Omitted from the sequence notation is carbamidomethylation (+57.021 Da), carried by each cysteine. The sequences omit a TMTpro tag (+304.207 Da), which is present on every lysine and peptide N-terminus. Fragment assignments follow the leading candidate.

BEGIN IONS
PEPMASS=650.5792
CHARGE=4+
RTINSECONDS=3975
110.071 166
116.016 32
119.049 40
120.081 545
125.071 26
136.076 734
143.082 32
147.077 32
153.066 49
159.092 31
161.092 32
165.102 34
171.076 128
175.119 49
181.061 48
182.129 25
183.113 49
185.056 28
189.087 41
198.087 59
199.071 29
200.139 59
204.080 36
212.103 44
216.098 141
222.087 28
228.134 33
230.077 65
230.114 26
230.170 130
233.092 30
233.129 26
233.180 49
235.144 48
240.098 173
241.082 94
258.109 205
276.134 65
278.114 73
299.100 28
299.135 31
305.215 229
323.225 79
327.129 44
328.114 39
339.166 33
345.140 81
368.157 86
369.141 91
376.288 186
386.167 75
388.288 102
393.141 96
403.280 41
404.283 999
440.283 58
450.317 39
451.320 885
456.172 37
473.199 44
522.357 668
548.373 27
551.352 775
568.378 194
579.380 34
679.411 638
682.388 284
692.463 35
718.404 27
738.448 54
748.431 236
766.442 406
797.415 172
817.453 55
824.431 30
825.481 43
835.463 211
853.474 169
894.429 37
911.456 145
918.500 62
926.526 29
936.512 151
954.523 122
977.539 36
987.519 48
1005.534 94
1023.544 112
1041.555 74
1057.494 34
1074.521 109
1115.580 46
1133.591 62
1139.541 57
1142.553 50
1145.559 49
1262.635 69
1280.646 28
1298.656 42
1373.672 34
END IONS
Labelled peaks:
| m/z | ion |
|---|---|
| 451.320 | y1+ |
| 522.357 | y2+ |
| 682.388 | y3+ |
| 797.415 | y4+ |
| 911.456 | y5+ |
| 1074.521 | y6+ |
| 404.283 | b1+ |
| 551.352 | b2+ |
| 679.411 | b3+ |
| 766.442 | b4+ |
| 853.474 | b5+ |
| 954.523 | b6+ |
| 1041.555 | b7+ |
| 1298.656 | b9+ |
| 894.429 | y5-NH3+ |
| 1057.494 | y6-NH3+ |
| 748.431 | b4-H2O+ |
| 835.463 | b5-H2O+ |
| 936.512 | b6-H2O+ |
| 1023.544 | b7-H2O+ |
| 1280.646 | b9-H2O+ |
| 376.288 | a1+ |
| 738.448 | a4+ |
| 825.481 | a5+ |
| 926.526 | a6+ |
| 161.092 | int. ST-CO |
| 171.076 | int. ST-H2O |
| 189.087 | int. ST |
| 198.087 | int. QS-H2O |
| 200.139 | int. QV-CO |
| 216.098 | int. QS |
| 228.134 | int. QV |
| 230.077 | int. ND |
| 230.114 | int. QE-CO |
| 240.098 | int. QE-H2O |
| 258.109 | int. QE |
| 276.134 | int. FQ |
| 278.114 | int. YN |
| 327.129 | int. SQE-H2O |
| 345.140 | int. SQE |
| 368.157 | int. QEQ-H2O |
| 386.167 | int. QEQ |
| 393.141 | int. YND |
| 473.199 | int. SQEQ |
| 120.081 | imm. F |
| 136.076 | imm. Y |
| 305.215 | tag ion |
Top candidate: VFQSSTSQEQVYNDCAK (confidence 0.99)
Formula: C99[13C]14H177N25[15N]4O38S | Mass error: -0.2 ppm | Share of listed intensity explained: 78% | Cleavages seen: 14 of 16 | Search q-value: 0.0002 | Protein's organism: Rattus norvegicus | Observed mass: 2598.288 Da

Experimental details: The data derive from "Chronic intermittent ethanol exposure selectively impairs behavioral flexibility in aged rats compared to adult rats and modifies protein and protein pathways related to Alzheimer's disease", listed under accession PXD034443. Sample species: Rattus norvegicus. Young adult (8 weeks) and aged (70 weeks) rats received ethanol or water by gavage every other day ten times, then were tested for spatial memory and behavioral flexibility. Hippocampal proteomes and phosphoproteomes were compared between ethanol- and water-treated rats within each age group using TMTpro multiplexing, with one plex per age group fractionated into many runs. Proteins were proteolysed with trypsin. MS/MS acquired on Q Exactive HF.